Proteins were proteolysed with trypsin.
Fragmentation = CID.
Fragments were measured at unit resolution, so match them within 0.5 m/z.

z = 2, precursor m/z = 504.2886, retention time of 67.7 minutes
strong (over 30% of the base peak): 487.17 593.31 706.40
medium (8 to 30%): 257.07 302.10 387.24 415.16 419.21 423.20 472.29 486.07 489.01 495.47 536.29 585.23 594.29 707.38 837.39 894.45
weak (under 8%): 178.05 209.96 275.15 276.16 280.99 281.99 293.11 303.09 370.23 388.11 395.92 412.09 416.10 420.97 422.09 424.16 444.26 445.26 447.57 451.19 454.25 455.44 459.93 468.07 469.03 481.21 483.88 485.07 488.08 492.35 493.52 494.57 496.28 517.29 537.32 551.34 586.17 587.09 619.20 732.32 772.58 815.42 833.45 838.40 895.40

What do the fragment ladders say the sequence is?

Charge 2+ and m/z 504.2886 put the neutral mass of the precursor at 1006.563 Da.

y ions read from the C-terminal end; the starting point is water plus a proton (19.018):
y2 276.16: +257.14 = possibly A + W, or C(+57.02) + P, or E + K/Q, or R + T
y3 423.20: +147.04 = F
y4 536.29: +113.09 = L/I
y5 593.31: +57.02 = G
y6 706.40: +113.09 = L/I
y7 837.39: +130.99 = M
y8 894.45: +57.06 = G
From the last y ion to the whole peptide (MH+): 113.12 = L/I

The b-ion series, read from the N-terminus, with a start of 1.007 (one proton):
b? 302.10: +301.09 = possibly D + W
b? 415.16: +113.06 = L/I
b? 472.29: +57.13 = G
b? 585.23: +112.94 = L/I
b? 732.32: +147.09 = F
b? 833.45: +101.13 = T
(MH+ - H2O) less the final b ion: 156.11 = R

Matched to IGMLGLFTR, 1006.563 Da calc. Note that the steps do not separate L from I.

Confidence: almost certain
Assigned peaks:
  593.31 y5
  706.40 y6
  423.20 y3
  594.29 y5 isotope
  387.24 a4
  495.47 precursor-H2O++
  415.16 b4
  302.10 b3
  894.45 y8
  536.29 y4
  419.21 y7++
  472.29 b5
  837.39 y7
  707.38 y6 isotope
  585.23 b6
  276.16 y2
  424.16 y3 isotope
  586.17 b6 isotope
  838.40 y7 isotope
  732.32 b7
  444.26 a5
  416.10 b4 isotope
  537.32 y4 isotope
  895.40 y8 isotope
  454.25 b5-H2O
  833.45 b8
  815.42 b8-H2O